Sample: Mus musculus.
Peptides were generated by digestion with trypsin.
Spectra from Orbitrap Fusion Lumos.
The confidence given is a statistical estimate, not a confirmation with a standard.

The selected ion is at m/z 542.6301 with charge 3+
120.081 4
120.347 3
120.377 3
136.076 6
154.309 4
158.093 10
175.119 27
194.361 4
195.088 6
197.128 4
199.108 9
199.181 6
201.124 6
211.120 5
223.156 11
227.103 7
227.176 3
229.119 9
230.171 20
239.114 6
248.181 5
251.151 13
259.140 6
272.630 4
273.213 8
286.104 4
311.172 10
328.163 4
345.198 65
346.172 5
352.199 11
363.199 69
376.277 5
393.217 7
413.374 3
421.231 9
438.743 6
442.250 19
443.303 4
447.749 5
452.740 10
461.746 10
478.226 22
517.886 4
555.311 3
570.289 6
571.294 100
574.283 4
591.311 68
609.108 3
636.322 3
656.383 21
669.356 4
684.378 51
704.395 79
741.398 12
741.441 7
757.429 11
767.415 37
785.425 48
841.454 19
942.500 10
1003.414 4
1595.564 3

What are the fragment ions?
175.12: y1 +R | 363.20: y3 +ST | 478.23: y4 +D | 591.31: y5 +I | 704.40: y6 +L | 841.45: y7 +H | 421.23: y7^2 | 942.50: y8 +T | 345.20: b1 +(+229.16)-D | 442.25: b2 +P | 571.29: b3 +E | 684.38: b4 +I | 785.43: b5 +T | 461.75: b6^2 +H | 158.09: y1-NH3 | 259.14: y2-NH3 | 346.17: y3-NH3 | 574.28: y5-NH3 | 767.42: b5-H2O | 452.74: b6-H2O^2 | 656.38: a4 | 757.43: a5 | 199.11: int PE-CO | 199.18: int LI-CO | 201.12: int ID-CO | 211.12: int TH-CO | 223.16: int HL-CO | 227.10: int PE | 227.18: int LI | 229.12: int ID | 239.11: int TH | 251.15: int HL | 352.20: int ITH | 230.17: tag ion

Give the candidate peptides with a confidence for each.
(+229.16)-DPEITHLIDSTR, very high, 99%

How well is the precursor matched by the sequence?
Since the calculated m/z is 542.6281, the error works out to +3.8 ppm.

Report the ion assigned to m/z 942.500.
That peak, m/z 942.500, is y8: the last 8 residues (THLIDSTR), charge 1+.

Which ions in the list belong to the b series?
b1, b2, b3, b4, b5 and b6.